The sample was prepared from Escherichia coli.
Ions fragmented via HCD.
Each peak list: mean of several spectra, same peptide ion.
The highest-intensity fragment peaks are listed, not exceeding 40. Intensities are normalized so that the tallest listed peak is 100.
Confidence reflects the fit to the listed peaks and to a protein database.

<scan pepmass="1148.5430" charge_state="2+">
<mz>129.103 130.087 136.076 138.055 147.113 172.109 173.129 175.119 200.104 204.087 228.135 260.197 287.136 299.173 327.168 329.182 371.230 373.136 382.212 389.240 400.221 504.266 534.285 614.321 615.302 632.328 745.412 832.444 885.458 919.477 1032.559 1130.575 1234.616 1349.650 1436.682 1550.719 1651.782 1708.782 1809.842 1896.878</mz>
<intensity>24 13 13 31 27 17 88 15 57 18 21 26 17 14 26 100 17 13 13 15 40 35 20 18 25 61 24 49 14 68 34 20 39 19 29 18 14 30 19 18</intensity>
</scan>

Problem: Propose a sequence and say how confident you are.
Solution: TVQASTGTNSDSDLSSIQDEIK
Assignment confidence: 99%
Competing matches: n/a

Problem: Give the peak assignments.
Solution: y1 147.113 | y2 260.197 | y3 389.240 | y4 504.266 | y5 632.328 | y6 745.412 | y7 832.444 | y8 919.477 | y9 1032.559 | y11 1234.616 | y12 1349.650 | y13 1436.682 | y14 1550.719 | y15 1651.782 | y16 1708.782 | y17 1809.842 | y18 1896.878 | b3 329.182 | b4 400.221 | y1-H2O 129.103 | y1-NH3 130.087 | y3-H2O 371.230 | y5-H2O 614.321 | y5-NH3 615.302 | y10-NH3 1130.575 | b4-H2O 382.212 | a2 173.129 | int. QA-CO 172.109 | int. QA 200.104 | int. VQ 228.135 | int. QAS 287.136 | int. VQA 299.173 | int. QDE 373.136

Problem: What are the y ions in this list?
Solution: y1, y2, y3, y4, y5, y6, y7, y8, y9, y11, y12, y13, y14, y15, y16, y17 and y18.

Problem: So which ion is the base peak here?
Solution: Peak at m/z 329.182, assigned b3: the first 3 residues (TVQ), charge 1+.

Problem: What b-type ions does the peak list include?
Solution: b3 and b4.